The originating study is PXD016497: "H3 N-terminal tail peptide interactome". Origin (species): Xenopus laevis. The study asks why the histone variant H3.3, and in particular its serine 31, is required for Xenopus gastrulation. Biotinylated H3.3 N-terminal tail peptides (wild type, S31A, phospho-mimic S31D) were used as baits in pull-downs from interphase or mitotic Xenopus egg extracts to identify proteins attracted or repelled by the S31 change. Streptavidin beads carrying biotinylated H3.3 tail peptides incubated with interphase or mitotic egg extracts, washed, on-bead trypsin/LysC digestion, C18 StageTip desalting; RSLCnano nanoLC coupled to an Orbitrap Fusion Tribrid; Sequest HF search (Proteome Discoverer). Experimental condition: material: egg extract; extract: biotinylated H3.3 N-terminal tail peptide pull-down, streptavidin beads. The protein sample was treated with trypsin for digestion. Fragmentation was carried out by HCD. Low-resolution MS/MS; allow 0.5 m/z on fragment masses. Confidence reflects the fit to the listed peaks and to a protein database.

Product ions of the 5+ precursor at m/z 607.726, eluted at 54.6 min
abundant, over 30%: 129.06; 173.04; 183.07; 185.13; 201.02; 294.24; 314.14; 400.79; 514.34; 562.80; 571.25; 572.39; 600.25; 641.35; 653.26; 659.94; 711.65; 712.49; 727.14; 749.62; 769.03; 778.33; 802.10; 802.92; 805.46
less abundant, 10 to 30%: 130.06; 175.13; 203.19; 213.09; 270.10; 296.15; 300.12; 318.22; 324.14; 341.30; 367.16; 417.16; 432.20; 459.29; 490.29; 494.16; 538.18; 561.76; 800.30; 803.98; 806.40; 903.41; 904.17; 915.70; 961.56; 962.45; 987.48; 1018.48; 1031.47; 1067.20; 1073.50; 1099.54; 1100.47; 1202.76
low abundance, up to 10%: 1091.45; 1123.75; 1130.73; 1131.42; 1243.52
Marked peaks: a2 (173.04) | y1 (175.13) | b2-H2O (183.07) | b2 (201.02) | y2-H2O (270.10) | y7 2+ (400.79) | y3 (417.16) | y4 (514.34) | y5 (571.25) | y5 isotope (572.39) | y17 3+ (641.35) | y19 3+ (711.65) | y20 3+ (749.62) | y7 (800.30) | y22 3+ (802.10) | b9 (903.41) | y17 2+ (961.56) | y18 2+ (1018.48) | y10 (1099.54) | y10 isotope (1100.47) | y20 2+ (1123.75) | y22 2+ (1202.76)
Peptide call: EATESLASNPIHYRPVAVALDTKGPEIR (0.99)
Formula: C133H216N38O43; Neutral mass: 3033.594 Da; Order taken from the database: E1-A2, T3-L6, A7-S8, H12-V18, A19-D21, T22-K23, E26-I27